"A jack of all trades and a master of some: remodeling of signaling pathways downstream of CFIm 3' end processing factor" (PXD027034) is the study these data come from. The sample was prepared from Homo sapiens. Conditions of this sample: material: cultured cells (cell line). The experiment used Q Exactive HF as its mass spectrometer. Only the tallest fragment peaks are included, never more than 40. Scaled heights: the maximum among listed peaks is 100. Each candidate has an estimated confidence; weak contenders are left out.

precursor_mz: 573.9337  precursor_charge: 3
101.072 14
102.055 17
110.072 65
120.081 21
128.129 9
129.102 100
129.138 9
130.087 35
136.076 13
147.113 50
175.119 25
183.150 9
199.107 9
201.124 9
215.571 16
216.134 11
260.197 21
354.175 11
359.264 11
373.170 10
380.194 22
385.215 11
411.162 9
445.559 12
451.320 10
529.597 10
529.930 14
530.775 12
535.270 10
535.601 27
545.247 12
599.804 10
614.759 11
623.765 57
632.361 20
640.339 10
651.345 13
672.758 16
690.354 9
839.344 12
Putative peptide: no confident match
Neutral mass: 1718.779 Da